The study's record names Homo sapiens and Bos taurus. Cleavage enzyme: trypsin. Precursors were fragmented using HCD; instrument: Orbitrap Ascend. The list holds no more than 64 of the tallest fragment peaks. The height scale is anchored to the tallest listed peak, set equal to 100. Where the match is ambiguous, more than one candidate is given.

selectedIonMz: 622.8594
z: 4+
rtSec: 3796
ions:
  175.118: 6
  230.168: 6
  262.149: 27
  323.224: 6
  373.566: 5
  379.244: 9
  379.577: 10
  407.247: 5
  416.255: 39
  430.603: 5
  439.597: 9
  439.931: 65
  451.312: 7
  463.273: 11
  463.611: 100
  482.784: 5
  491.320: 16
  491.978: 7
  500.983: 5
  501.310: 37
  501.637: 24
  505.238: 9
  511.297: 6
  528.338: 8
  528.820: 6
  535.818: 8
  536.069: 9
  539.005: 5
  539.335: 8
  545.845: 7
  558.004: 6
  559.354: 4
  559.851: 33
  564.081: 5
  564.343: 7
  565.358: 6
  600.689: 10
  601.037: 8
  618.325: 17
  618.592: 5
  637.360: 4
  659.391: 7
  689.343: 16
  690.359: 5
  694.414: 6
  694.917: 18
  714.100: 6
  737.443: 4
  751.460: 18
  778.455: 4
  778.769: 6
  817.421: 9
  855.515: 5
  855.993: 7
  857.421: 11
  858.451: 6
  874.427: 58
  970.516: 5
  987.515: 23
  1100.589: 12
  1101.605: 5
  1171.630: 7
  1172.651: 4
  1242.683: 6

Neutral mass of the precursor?
The value is 2487.408 Da, the product of (m/z − 1.00728) and 4.

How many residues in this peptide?
Its length is 17 residues.

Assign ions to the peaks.
175.118: y1
262.149: y2
373.566: b4^3
416.255: b5^3
439.931: b6^3
463.611: b7^3
491.320: b3^2
501.310: b8^3
505.238: y4
539.005: b9^3
539.335: b9^3 M+1
558.004: b10^3
559.851: b4^2
600.689: b11^3
618.325: y5
618.592: prec-NH3^4
659.391: b6^2
689.343: y6
694.917: b7^2
751.460: b8^2
817.421: y7
857.421: y8-NH3
874.427: y8
987.515: y9
1100.589: y10
1171.630: y11
1242.683: y12

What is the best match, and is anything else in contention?
- [TMTpro]-K[TMTpro]LMHQAALLGQALQDSR	99%

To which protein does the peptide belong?
Thioredoxin reductase 1, cytoplasmic (TXNRD1, Q16881, Homo sapiens), residues 218 to 234.

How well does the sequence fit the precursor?
The calculated m/z is 622.8633, so the error is -6.3 ppm.